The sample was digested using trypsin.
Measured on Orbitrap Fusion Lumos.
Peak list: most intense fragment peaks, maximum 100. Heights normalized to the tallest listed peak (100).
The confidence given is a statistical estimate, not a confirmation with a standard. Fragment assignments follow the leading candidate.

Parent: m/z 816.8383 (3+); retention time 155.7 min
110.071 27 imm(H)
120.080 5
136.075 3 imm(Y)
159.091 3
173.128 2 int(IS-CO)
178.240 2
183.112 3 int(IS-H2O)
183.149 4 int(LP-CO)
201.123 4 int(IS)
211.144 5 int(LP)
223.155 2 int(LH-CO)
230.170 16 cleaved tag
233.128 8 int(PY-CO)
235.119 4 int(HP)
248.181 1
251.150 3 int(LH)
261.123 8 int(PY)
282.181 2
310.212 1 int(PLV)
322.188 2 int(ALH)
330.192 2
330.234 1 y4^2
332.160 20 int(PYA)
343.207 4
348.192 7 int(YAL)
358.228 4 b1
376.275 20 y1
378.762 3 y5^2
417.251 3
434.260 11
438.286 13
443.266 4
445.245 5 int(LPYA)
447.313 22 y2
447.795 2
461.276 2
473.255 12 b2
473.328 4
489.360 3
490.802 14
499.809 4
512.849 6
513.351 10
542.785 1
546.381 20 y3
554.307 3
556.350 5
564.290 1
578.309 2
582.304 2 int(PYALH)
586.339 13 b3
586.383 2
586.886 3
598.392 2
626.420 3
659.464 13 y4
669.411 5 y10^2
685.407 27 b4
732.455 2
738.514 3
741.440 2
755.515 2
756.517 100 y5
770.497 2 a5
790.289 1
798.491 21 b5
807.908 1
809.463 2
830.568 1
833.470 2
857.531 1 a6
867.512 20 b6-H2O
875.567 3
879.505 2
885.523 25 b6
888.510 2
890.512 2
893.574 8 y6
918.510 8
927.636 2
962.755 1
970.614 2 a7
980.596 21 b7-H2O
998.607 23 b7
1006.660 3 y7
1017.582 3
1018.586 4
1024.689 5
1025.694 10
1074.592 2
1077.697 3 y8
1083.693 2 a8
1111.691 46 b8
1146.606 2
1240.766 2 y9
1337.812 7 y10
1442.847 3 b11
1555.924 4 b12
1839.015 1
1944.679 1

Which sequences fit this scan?
[TMT6plex]-QDLVISLLPYALHPLVAK[TMT6plex] (almost certain)

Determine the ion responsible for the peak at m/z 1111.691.
The peak at m/z 1111.691 is b8: the first 8 residues (QDLVISLL), charge 1+.

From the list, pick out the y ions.
y1, y2, y3, y4, y5, y6, y7, y8, y9 and y10.

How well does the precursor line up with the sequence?
The error is +0.4 ppm relative to the theoretical m/z of 816.8380.

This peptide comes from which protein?
Saccharopine dehydrogenase (NAD(+), L-glutamate-forming) (AASS, A0ABI7W0N0), residues 620 to 637.